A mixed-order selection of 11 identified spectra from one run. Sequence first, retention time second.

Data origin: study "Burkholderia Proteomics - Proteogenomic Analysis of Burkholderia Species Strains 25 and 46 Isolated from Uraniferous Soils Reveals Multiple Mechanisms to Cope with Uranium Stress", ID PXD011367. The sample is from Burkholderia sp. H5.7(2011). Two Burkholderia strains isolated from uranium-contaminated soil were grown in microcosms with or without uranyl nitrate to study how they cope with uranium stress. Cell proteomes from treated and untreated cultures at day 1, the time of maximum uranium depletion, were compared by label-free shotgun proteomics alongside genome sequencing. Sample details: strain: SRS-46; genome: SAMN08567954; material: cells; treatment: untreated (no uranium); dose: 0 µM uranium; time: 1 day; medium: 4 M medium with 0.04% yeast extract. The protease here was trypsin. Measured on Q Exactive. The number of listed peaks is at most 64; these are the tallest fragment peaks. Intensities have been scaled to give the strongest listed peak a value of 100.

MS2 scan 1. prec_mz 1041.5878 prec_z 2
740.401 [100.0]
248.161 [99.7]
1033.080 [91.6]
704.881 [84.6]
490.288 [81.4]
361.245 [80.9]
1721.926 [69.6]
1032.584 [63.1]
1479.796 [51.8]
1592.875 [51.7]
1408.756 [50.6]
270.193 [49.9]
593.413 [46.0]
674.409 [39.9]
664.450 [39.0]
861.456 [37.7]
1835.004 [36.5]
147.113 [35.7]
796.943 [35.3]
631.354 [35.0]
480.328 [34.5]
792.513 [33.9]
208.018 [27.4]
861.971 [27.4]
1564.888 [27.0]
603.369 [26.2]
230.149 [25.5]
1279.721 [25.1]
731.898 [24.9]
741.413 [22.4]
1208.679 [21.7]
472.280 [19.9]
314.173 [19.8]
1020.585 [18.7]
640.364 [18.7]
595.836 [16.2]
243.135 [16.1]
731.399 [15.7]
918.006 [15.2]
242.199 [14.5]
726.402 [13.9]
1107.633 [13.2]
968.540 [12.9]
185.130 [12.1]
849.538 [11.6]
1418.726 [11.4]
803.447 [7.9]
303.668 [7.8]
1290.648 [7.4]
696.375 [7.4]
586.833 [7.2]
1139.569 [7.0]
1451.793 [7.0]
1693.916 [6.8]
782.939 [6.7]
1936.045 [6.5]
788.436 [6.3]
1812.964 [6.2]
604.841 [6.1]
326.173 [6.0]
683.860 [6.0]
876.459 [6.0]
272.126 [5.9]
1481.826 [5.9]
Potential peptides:
#1 RIPIIAGAGGNSTAEAIELTK: firm, 99%
Fragment annotation: 147.113 [y1], 185.130 [int IA], 230.149 [y2-H2O], 242.199 [a2], 243.135 [int IE], 248.161 [y2], 270.193 [b2], 272.126 [int AEA], 314.173 [int EAI], 361.245 [y3], 472.280 [y4-H2O], 480.328 [b4], 490.288 [y4], 593.413 [b5], 595.836 [b13-H2O(2+)], 603.369 [y5], 604.841 [b13(2+)], 631.354 [b14-H2O(2+)], 640.364 [b14(2+)], 664.450 [b6], 674.409 [y6], 696.375 [b15-NH3(2+)], 704.881 [b15(2+)], 731.399 [b16-H2O(2+)], 731.898 [b16-NH3(2+)], 740.401 [b16(2+)], 788.436 [b17-NH3(2+)], 792.513 [b8], 796.943 [b17(2+)], 803.447 [y7], 849.538 [b9], 861.456 [b18(2+)], 918.006 [b19(2+)], 968.540 [b20(2+)], 1020.585 [b11], 1032.584 [precursor-H2O(2+)], 1033.080 [precursor-NH3(2+)], 1107.633 [b12], 1208.679 [b13], 1279.721 [b14], 1290.648 [y13], 1408.756 [b15], 1418.726 [y15], 1451.793 [a16], 1479.796 [b16], 1564.888 [a17], 1592.875 [b17], 1693.916 [a18], 1721.926 [b18], 1812.964 [y19], 1835.004 [b19], 1936.045 [b20]
tR = 40.5 min

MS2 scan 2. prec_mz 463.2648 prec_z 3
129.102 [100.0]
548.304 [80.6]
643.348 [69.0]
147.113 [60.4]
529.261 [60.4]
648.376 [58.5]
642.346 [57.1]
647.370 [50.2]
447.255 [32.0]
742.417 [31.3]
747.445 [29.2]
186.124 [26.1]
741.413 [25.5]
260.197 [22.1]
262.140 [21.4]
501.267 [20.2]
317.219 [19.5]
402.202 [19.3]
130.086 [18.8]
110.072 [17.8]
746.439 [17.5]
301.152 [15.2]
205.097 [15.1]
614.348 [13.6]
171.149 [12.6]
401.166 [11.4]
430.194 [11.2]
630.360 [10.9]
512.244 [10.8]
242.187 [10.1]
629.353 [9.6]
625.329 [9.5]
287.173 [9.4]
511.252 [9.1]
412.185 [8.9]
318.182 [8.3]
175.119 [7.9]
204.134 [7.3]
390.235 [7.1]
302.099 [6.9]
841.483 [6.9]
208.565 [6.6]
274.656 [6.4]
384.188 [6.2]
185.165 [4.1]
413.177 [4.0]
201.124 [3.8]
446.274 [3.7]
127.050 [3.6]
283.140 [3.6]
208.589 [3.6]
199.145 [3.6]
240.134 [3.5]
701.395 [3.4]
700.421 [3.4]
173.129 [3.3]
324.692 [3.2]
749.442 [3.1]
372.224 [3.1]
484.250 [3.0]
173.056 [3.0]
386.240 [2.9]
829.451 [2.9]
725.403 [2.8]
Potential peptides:
#1 KGDEVIVVTGKDK: firm, 99%
Fragment annotation: 129.102 [y1-H2O], 130.086 [y1-NH3], 147.113 [y1], 171.149 [int VV-CO], 173.056 [int GD], 173.129 [int VT-CO], 186.124 [b2], 199.145 [int VV], 201.124 [int VT], 262.140 [y2], 274.656 [y5(2+)], 283.140 [b3-H2O], 287.173 [int TGK], 301.152 [b3], 302.099 [int GDE], 372.224 [y3-H2O], 386.240 [int VTGK], 390.235 [y3], 401.166 [int GDEV], 412.185 [b4-H2O], 430.194 [b4], 447.255 [y4], 501.267 [a5], 511.252 [b5-H2O], 529.261 [b5], 548.304 [y5], 614.348 [a6], 642.346 [b6], 647.370 [y6], 741.413 [b7], 746.439 [y7]
tR = 23.9 min

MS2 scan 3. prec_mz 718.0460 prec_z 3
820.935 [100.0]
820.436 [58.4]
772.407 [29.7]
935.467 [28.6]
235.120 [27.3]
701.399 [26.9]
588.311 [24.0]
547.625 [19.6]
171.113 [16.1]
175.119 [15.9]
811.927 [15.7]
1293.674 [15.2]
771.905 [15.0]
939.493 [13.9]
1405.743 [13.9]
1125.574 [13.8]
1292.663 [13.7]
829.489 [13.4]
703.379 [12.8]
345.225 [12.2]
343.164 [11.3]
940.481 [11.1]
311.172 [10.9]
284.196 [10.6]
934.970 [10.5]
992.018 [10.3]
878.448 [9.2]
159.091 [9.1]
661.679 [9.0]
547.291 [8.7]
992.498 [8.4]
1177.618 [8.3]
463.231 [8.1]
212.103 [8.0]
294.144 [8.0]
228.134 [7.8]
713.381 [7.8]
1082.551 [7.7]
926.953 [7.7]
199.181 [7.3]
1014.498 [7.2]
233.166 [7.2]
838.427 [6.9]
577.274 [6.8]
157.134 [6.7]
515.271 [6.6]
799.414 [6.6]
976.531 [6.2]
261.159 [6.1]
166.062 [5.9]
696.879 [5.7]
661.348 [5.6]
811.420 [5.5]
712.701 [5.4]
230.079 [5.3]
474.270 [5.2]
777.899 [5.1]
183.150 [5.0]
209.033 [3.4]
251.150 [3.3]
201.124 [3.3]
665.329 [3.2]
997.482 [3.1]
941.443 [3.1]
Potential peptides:
#1 GLINDPHLDNSFKINEGLR: firm, 99%
Fragment annotation: 171.113 [b2], 175.119 [y1], 284.196 [b3], 343.164 [int IND], 345.225 [y3], 463.231 [int DPHL], 474.270 [y4], 577.274 [int PHLDN], 588.311 [y5], 701.399 [y6], 703.379 [y12(2+)], 771.905 [y13(2+)], 811.420 [y14-H2O(2+)], 811.927 [y14-NH3(2+)], 820.436 [y14(2+)], 820.935 [y14(2+) 13C], 829.489 [y7], 934.970 [y16(2+)], 1292.663 [y11], 1293.674 [y11 13C], 1405.743 [y12]
tR = 40.4 min

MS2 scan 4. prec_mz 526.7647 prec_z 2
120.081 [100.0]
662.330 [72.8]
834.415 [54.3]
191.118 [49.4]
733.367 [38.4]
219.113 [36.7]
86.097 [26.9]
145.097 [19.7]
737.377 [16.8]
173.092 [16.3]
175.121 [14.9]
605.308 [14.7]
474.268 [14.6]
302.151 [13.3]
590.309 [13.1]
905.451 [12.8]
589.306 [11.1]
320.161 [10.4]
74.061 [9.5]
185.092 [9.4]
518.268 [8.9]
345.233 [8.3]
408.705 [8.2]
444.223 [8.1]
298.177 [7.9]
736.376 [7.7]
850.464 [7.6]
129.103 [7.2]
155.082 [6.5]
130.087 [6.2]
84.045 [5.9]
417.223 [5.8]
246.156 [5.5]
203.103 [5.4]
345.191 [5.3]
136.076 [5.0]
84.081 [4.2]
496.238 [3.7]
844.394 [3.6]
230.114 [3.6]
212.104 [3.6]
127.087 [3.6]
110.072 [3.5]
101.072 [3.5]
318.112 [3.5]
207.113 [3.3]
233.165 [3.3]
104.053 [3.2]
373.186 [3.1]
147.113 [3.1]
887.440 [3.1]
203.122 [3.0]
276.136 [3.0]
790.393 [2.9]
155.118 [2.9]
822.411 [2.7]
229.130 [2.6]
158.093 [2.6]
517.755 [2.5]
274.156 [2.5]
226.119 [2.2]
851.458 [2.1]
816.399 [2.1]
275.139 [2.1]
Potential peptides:
#1 FATAGMEVAR: firm, 99%
Fragment annotation: 74.061 [imm. T], 84.045 [imm. E-H2O], 104.053 [imm. M], 120.081 [imm. F], 145.097 [int AT-CO], 155.082 [int AT-H2O], 158.093 [y1-NH3], 173.092 [int AT], 175.121 [y1], 191.118 [a2], 212.104 [int TAG-H2O], 219.113 [b2], 229.130 [y2-NH3], 230.114 [int TAG], 246.156 [y2], 302.151 [b3-H2O], 318.112 [int GME], 320.161 [b3], 373.186 [b4-H2O], 408.705 [y8-H2O(2+)], 444.223 [y9-H2O(2+)], 474.268 [y4], 517.755 [precursor-H2O(2+)], 605.308 [y5], 662.330 [y6], 733.367 [y7], 816.399 [y8-H2O], 834.415 [y8], 887.440 [y9-H2O], 905.451 [y9]
Probable second peptide in the scan: TTLFATGGAGR (2+, m/z 526.28): 203.103 [b2], 417.223 [y5], 518.268 [y6], 589.306 [y7], 736.376 [y8]
tR = 29.4 min

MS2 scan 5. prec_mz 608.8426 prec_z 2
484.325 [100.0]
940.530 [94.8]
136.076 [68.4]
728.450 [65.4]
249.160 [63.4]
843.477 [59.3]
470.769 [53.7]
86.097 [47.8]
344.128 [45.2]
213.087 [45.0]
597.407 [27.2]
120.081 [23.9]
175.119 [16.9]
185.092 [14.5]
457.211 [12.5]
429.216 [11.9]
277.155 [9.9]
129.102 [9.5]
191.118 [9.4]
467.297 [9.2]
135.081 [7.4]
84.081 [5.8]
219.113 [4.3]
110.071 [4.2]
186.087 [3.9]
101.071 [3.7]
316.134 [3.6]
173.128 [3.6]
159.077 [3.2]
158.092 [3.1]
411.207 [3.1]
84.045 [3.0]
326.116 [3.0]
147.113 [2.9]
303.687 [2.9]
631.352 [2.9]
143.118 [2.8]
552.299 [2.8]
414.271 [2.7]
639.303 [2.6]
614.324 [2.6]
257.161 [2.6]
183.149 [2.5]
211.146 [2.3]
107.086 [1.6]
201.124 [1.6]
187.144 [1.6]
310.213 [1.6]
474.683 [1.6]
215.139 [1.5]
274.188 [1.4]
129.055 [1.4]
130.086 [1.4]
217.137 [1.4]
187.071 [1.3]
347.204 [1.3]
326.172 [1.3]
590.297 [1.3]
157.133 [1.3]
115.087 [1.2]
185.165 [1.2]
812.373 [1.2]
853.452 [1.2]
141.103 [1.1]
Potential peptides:
#1 LYPDMLPLVR: firm, 99%
Fragment annotation: 86.097 [imm. L/I], 136.076 [imm. Y], 158.092 [y1-NH3], 175.119 [y1], 183.149 [int LP-CO], 185.092 [int PD-CO], 211.146 [int LP], 213.087 [int PD], 249.160 [a2], 257.161 [y2-NH3], 274.188 [y2], 277.155 [b2], 310.213 [int PLV], 344.128 [int PDM], 457.211 [int PDML], 467.297 [y4-NH3], 470.769 [y8(2+)], 484.325 [y4], 552.299 [y9(2+)], 597.407 [y5], 728.450 [y6], 843.477 [y7], 940.530 [y8]
tR = 46.7 min

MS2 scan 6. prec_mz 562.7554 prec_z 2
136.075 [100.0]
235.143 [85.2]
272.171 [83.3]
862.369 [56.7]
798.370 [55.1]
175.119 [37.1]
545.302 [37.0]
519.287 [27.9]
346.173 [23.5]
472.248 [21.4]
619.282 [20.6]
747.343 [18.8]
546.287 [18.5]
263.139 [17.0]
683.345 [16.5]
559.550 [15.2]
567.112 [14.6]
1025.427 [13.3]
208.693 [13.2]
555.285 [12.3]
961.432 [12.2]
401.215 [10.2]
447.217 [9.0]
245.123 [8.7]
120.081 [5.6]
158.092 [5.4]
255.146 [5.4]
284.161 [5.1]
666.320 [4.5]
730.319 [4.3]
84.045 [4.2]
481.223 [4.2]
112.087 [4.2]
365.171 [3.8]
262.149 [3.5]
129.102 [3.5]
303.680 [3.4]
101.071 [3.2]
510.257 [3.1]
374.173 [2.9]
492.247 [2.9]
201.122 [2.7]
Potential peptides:
#1 VYDQM(+15.99)AEPR: firm, 99%
Fragment annotation: 84.045 [imm. E-H2O], 101.071 [imm. Q], 112.087 [imm. R-NH3], 136.075 [imm. Y], 158.092 [y1-NH3], 175.119 [y1], 235.143 [a2], 255.146 [y2-NH3], 263.139 [b2], 272.171 [y2], 365.171 [y6-H2O(2+)], 374.173 [y6(2+)], 401.215 [y3], 472.248 [y4], 555.285 [y5-CH4SO], 619.282 [y5], 683.345 [y6-CH4SO], 730.319 [y6-NH3], 747.343 [y6], 798.370 [y7-CH4SO], 862.369 [y7], 961.432 [y8-CH4SO], 1025.427 [y8]
tR = 21.5 min

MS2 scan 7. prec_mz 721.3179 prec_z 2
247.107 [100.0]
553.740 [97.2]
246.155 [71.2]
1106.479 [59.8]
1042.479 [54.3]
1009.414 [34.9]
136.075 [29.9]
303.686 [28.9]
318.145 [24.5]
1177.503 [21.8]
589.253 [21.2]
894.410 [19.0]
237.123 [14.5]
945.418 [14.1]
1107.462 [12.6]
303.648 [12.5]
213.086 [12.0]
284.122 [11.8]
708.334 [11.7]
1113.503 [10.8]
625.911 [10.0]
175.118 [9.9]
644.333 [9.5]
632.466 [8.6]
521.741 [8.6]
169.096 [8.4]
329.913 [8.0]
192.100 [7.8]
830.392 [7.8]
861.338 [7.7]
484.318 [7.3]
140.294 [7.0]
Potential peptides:
#1 YTAPDADTM(+15.99)VDAR: firm, 99%
Fragment annotation: 136.075 [imm. Y], 169.096 [int AP], 175.118 [y1], 213.086 [int PD], 237.123 [a2], 246.155 [y2], 247.107 [b2-H2O], 284.122 [int APD], 318.145 [b3-H2O], 521.741 [y10-CH4SO(2+)], 553.740 [y10(2+)], 589.253 [y11(2+)], 644.333 [y6-CH4SO], 708.334 [y6], 830.392 [y8-CH4SO], 894.410 [y8], 945.418 [y9-CH4SO], 1009.414 [y9], 1042.479 [y10-CH4SO], 1106.479 [y10], 1177.503 [y11]
tR = 27.3 min

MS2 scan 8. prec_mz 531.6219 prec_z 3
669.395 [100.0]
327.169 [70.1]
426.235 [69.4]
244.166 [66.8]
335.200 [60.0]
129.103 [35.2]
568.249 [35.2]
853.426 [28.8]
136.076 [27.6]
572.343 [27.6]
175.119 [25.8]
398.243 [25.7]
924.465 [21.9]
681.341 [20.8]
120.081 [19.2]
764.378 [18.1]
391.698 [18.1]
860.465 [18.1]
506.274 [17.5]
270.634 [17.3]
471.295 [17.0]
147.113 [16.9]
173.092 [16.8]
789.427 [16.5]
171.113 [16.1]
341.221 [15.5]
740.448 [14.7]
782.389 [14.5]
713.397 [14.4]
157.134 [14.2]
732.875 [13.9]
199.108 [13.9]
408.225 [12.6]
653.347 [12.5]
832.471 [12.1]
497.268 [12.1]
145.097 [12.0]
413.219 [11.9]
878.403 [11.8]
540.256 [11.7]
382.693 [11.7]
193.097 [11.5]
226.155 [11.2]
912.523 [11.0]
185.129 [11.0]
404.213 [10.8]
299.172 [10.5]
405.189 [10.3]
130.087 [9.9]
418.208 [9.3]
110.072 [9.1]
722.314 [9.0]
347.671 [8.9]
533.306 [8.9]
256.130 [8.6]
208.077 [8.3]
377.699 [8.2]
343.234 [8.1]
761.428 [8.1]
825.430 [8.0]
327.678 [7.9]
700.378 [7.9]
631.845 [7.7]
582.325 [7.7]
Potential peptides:
#1 TRM(+15.99)YITAAPTGAVPK: firm, 99%
Fragment annotation: 129.103 [y1-H2O], 130.087 [y1-NH3], 136.076 [imm. Y], 145.097 [int TA-CO], 147.113 [y1], 171.113 [int AV], 173.092 [int TA], 199.108 [int PT], 226.155 [y2-H2O], 244.166 [y2], 256.130 [int PTG], 327.169 [int APTG], 335.200 [y7(2+)], 343.234 [y3], 382.693 [b6-H2O(2+)], 391.698 [b6(2+)], 405.189 [b3], 418.208 [b7-H2O(2+)], 426.235 [int PTGAV], 471.295 [y5], 572.343 [y6], 653.347 [a5], 669.395 [y7], 681.341 [b5], 764.378 [b6-H2O], 782.389 [b6], 789.427 [b7-CH4SO], 825.430 [a7], 853.426 [b7], 860.465 [b8-CH4SO], 912.523 [y10], 924.465 [b8]
tR = 28.4 min

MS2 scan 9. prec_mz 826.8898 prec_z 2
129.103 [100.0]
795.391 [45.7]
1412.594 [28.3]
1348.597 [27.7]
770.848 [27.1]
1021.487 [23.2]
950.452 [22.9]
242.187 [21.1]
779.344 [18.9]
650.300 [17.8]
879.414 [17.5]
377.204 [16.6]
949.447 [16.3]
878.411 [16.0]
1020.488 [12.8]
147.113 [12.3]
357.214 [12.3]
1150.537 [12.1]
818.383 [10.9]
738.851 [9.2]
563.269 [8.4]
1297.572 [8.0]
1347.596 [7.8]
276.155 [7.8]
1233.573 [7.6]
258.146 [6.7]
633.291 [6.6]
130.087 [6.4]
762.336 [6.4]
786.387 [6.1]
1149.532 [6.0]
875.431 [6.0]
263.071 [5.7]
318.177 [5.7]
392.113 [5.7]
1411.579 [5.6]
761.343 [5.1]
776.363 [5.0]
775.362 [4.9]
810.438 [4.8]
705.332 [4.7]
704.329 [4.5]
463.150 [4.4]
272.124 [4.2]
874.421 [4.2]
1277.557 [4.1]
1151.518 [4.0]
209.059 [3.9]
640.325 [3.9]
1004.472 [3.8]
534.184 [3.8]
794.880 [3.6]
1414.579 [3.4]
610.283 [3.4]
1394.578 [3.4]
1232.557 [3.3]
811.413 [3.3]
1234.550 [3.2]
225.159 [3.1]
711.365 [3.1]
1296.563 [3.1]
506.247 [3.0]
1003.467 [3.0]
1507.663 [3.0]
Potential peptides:
#1 LKDM(+15.99)EAAVESGETEK: firm, 99%
Fragment annotation: 129.103 [y1-H2O], 130.087 [y1-NH3], 147.113 [y1], 225.159 [b2-NH3], 242.187 [b2], 258.146 [y2-H2O], 272.124 [int EAA], 276.155 [y2], 357.214 [b3], 377.204 [y3], 392.113 [int DM(+15.99)E], 463.150 [int DM(+15.99)EA], 506.247 [y4], 563.269 [y5], 633.291 [b5], 650.300 [y6], 704.329 [b6], 711.365 [b7-CH4SO], 775.362 [b7], 779.344 [y7], 810.438 [b8-CH4SO], 818.383 [precursor-NH3(2+)], 878.411 [y8], 879.414 [y8 13C], 949.447 [y9], 1003.467 [b9], 1020.488 [y10], 1149.532 [y11], 1232.557 [y12-CH4SO], 1296.563 [y12], 1347.596 [y13-CH4SO], 1394.578 [y13-NH3], 1411.579 [y13]
tR = 21.8 min

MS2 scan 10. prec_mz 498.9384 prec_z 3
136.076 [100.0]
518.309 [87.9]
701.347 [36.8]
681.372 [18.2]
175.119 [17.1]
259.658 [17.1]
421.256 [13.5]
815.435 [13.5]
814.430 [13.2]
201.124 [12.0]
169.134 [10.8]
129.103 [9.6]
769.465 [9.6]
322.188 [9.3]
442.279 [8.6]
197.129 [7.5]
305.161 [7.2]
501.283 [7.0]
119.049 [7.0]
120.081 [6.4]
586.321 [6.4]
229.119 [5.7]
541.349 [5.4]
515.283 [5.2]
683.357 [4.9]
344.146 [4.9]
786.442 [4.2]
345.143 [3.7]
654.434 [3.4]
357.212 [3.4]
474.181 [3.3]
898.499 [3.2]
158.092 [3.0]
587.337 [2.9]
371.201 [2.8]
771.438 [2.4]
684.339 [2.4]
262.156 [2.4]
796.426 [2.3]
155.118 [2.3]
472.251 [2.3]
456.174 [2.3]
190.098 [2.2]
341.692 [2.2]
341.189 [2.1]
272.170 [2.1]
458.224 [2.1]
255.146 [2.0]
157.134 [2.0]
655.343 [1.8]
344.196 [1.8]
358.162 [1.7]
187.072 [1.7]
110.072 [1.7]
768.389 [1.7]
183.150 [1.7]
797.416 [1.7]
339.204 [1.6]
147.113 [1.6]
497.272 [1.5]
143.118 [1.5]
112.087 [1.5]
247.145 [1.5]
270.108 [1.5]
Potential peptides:
#1 KVESAADIYPVFR: firm, 99%
Fragment annotation: 112.087 [imm. R-NH3], 120.081 [imm. F], 136.076 [imm. Y], 158.092 [y1-NH3], 169.134 [int PV-CO], 175.119 [y1], 187.072 [int AD], 197.129 [int PV], 201.124 [int VE-CO], 229.119 [int VE], 247.145 [int VF], 259.658 [y4(2+)], 305.161 [y2-NH3], 322.188 [y2], 339.204 [b3-H2O], 341.189 [y5(2+)], 344.196 [int PVF], 345.143 [int SAAD], 357.212 [b3], 421.256 [y3], 497.272 [b5-H2O], 501.283 [y4-NH3], 515.283 [b5], 518.309 [y4], 586.321 [b6], 681.372 [y5], 701.347 [b7], 786.442 [a8], 796.426 [b8-H2O], 814.430 [b8], 815.435 [b8 13C]
tR = 36.7 min

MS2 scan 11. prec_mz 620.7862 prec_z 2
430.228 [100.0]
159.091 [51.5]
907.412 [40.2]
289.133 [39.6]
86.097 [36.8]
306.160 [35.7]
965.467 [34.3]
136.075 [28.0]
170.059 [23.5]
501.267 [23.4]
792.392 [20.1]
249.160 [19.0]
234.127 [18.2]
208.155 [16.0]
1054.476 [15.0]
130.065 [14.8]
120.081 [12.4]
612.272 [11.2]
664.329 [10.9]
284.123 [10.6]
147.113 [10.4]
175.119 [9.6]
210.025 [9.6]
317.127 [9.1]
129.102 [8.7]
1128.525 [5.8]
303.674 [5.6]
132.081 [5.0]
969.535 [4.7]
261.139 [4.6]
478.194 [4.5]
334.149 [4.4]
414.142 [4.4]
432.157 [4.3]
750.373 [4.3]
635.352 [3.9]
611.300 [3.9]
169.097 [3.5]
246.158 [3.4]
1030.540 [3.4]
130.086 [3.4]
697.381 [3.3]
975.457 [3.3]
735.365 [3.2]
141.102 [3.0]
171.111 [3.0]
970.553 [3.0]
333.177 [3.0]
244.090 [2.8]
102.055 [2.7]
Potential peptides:
#1 WFDGAYAPGEK: firm, 99%
Fragment annotation: 102.055 [imm. E], 120.081 [imm. F], 129.102 [y1-H2O], 130.086 [y1-NH3], 136.075 [imm. Y], 141.102 [int AP-CO], 147.113 [y1], 159.091 [imm. W], 169.097 [int AP], 244.090 [int DGA], 284.123 [int PGE], 306.160 [a2], 333.177 [y3], 334.149 [b2], 430.228 [y4], 501.267 [y5], 612.272 [precursor-NH3(2+)], 664.329 [y6], 735.365 [y7], 792.392 [y8], 907.412 [y9], 1054.476 [y10]
tR = 37.1 min